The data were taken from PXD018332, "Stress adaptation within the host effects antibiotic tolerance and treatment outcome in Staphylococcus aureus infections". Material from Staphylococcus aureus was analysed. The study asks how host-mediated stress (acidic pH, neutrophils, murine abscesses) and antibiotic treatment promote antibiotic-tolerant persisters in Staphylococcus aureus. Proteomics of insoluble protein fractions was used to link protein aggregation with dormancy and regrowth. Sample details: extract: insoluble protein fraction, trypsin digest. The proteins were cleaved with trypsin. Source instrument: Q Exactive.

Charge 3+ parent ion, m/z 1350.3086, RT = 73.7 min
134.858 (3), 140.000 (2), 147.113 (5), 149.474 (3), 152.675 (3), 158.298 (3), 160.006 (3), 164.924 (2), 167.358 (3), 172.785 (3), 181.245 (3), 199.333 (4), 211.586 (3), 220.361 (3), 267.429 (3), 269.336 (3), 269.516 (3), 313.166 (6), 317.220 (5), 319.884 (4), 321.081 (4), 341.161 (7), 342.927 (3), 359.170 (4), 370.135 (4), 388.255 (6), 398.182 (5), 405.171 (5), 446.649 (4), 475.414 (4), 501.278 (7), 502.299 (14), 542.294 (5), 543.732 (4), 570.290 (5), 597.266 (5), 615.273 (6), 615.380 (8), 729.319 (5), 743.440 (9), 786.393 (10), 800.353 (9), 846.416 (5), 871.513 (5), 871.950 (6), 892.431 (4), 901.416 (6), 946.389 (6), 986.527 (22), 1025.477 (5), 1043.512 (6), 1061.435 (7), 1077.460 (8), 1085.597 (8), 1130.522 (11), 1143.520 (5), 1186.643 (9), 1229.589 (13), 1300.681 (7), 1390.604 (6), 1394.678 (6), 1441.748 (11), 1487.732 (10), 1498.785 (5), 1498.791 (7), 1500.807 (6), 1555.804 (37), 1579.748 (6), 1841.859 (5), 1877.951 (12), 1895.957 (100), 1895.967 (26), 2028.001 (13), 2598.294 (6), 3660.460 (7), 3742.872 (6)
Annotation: 1895.96 [y18]; 1555.80 [y15]; 986.53 [y9]; 502.30 [y5]; 1877.95 [y18-H2O]; 1186.64 [y11]; 800.35 [b8]; 743.44 [y7]; 1085.60 [y10]; 1077.46 [b10]; 615.38 [y6]; 1300.68 [y12]; 341.16 [int. PGW]; 388.26 [y4]; 1394.68 [y27++]; 615.27 [b6]; 946.39 [b9-NH3]; 1498.79 [y14]; 398.18 [int. PGWG]; 317.22 [y3]; 597.27 [b6-H2O]; 729.32 [b7]; 147.11 [y1]; 370.14 [b4-H2O]
Call: ESNGQVNAYNPSGASGLFQTMPGWGPTNTVDQQINAAVK
Confidence: very strong
Next best: none in contention
Calculated mass: 4047.9021 Da; Intensity explained: 51%; Backbone bonds with an ion: 18 of 38; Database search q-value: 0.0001; Precursor neutral mass: 4047.904 Da
Likely co-fragmented peptide: NMITGAAQMDGGILVVSAADGPMPQTR (2+, m/z 1351.16): 501.28 [y4]; 786.39 [y7]; 901.42 [y8]; 1130.52 [y11]; 1229.59 [y12]; 1441.75 [y14]